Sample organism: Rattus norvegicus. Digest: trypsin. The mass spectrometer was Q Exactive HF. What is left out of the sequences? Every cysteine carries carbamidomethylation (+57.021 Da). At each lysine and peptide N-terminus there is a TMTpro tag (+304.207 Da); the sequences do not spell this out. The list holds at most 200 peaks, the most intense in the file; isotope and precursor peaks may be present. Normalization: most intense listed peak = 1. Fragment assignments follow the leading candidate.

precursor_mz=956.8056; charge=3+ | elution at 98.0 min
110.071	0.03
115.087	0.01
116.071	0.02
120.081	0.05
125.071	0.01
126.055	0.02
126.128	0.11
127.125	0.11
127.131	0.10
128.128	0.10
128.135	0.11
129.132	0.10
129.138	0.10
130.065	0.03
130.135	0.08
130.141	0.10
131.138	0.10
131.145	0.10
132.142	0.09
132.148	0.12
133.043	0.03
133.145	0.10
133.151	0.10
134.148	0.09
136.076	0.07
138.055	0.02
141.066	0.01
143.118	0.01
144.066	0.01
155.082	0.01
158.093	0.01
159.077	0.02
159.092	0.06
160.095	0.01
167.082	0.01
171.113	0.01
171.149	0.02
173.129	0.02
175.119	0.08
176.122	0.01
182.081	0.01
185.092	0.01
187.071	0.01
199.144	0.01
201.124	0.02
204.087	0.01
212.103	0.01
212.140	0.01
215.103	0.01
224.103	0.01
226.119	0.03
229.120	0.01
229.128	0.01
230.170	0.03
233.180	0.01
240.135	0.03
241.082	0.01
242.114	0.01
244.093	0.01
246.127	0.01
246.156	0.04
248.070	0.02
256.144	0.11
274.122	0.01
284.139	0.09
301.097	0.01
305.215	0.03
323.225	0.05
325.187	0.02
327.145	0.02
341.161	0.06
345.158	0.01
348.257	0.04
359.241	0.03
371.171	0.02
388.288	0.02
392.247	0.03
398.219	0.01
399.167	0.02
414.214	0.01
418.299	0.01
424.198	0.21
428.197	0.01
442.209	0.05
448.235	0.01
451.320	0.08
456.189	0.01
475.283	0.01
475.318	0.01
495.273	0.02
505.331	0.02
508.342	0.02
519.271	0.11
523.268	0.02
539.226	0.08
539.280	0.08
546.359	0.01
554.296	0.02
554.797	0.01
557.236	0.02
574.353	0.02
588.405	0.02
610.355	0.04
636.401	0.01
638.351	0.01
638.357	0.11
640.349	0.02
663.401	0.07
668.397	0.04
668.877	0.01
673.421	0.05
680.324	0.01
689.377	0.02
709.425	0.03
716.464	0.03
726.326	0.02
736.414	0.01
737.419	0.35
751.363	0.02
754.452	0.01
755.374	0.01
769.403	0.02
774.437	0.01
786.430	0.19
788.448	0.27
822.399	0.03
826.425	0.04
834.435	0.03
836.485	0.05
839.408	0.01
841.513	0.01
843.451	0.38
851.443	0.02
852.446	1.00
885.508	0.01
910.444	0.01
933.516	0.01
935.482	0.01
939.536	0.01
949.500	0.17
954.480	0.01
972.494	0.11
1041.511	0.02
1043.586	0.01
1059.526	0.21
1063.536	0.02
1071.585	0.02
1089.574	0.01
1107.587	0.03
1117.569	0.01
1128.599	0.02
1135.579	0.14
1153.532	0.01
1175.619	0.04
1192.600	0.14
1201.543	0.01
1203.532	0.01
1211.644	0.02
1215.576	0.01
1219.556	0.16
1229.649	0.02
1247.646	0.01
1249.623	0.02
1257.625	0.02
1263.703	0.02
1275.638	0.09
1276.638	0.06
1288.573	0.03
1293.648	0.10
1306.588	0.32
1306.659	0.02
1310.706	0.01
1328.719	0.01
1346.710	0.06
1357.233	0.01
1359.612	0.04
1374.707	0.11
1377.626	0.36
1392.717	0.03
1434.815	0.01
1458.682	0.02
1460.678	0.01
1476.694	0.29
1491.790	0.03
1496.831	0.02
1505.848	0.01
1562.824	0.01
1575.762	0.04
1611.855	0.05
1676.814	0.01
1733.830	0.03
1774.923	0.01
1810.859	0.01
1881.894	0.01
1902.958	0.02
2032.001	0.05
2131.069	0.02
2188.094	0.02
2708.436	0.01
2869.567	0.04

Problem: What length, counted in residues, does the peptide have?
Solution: Residues: 24.

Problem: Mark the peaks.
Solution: 175.119 y1 | 246.156 y2 | 359.241 y3 | 519.271 y4 | 689.377 y6 | 786.430 y7 | 843.451 y8 | 972.494 y9 | 1059.526 y10 | 1219.556 y11 | 1306.588 y12 | 1377.626 y13 | 1476.694 y14 | 1575.762 y15 | 1676.814 y16 | 1733.830 y17 | 392.247 b1 | 539.280 b2 | 638.357 b3 | 737.419 b4 | 852.446 b5 | 949.500 b6 | 1135.579 b7 | 1192.600 b8 | 1293.648 b9 | 1392.717 b10 | 1491.790 b11 | 1562.824 b12 | 158.093 y1-NH3 | 229.128 y2-NH3 | 769.403 y7-NH3 | 826.425 y8-NH3 | 954.480 y9-H2O | 1041.511 y10-H2O | 1201.543 y11-H2O | 1288.573 y12-H2O | 1359.612 y13-H2O | 1458.682 y14-H2O | 475.283 b2-CH4SO | 574.353 b3-CH4SO | 673.421 b4-CH4SO | 788.448 b5-CH4SO | 834.435 b5-H2O | 1071.585 b7-CH4SO | 1117.569 b7-H2O | 1128.599 b8-CH4SO | 1229.649 b9-CH4SO | 1275.638 b9-H2O | 1328.719 b10-CH4SO | 1374.707 b10-H2O | 610.355 a3 | 709.425 a4 | 1107.587 a7 | 141.066 GT-H2O internal | 143.118 VA-CO internal | 155.082 GP internal | 159.077 GT internal | 171.113 VA internal | 171.149 VV-CO internal | 173.129 TV-CO internal | 187.071 EG internal | 199.144 VV internal | 201.124 TV internal | 212.103 GPG internal | 215.103 VD internal | 246.127 LC-CO internal | 248.070 SC internal | 256.144 PW-CO internal | 274.122 LC internal | 284.139 PW internal | 325.187 GPGL internal | 327.145 WGT-H2O internal | 341.161 PWG internal | 345.158 WGT internal | 399.167 DPW internal | 428.197 PGLC internal | 442.209 PWGT internal | 456.189 DPWG internal | 640.349 PWGTVV internal | 133.043 Imm-C(cam) | 159.092 Imm-W | 305.215 cleaved tag | 126.128 reporter ion | 127.125 reporter ion | 127.131 reporter ion | 128.128 reporter ion | 128.135 reporter ion | 129.132 reporter ion | 129.138 reporter ion | 130.135 reporter ion | 130.141 reporter ion | 131.138 reporter ion | 131.145 reporter ion | 132.142 reporter ion | 132.148 reporter ion | 133.145 reporter ion | 133.151 reporter ion | 134.148 reporter ion | 160.095 Imm-W iso1 | 176.122 y1 iso1 | 1276.638 b9-H2O iso1

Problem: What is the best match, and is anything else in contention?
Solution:
1. SM(ox)VVDPWGTVVASCSEGPGLCLAR | near certain, 99%

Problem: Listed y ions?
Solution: y1, y2, y3, y4, y6, y7, y8, y9, y10, y11, y12, y13, y14, y15, y16 and y17.

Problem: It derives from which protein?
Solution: Deaminated glutathione amidase (Nit1, Q7TQ94), residues 273 to 296.

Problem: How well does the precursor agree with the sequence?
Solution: The calculated m/z comes out at 956.8053, for an error of +0.3 ppm.